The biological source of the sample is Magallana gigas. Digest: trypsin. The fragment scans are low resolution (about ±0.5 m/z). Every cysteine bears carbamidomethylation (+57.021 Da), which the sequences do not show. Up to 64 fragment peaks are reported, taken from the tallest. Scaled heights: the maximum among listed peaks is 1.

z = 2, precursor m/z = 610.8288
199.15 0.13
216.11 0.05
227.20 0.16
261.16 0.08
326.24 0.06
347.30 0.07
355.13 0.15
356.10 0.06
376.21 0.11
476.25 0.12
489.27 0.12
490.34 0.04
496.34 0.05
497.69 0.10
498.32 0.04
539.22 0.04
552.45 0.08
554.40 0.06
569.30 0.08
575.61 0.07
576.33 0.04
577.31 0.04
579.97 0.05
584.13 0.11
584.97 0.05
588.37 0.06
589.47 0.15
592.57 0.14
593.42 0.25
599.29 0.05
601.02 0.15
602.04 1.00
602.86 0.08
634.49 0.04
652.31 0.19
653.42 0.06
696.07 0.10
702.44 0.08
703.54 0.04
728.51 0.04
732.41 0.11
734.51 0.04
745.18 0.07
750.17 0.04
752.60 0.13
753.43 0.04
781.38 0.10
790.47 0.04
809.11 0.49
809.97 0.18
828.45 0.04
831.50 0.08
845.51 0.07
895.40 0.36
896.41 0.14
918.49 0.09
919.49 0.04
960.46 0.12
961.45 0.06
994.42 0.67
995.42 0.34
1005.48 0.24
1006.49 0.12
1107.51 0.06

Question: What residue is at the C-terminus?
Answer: Residue: lysine (K).

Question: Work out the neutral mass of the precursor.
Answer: The m/z less the proton mass (1.00728), all multiplied by 2, is 1219.643 Da.

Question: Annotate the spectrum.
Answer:
mz,ion
199.15,a2
227.20,b2
261.16,y2
326.24,b3
376.21,y3
489.27,y4
490.34,y4 iso1
497.69,y8^2
554.40,y9^2
569.30,b5
602.04,precursor-H2O^2
652.31,y5
653.42,y5 iso1
732.41,b6
781.38,y6
828.45,b7-NH3
845.51,b7
895.40,y7
896.41,y7 iso1
960.46,b8
961.45,b8 iso1
994.42,y8
995.42,y8 iso1
1107.51,y9

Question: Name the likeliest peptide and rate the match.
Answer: {"ILVNEYLDNK": 0.99}

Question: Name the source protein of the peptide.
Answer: DZIP3-like HEPN domain-containing protein (A0A8W8KEA5), residues 499 to 508; it is shared, with other genes numbering 5.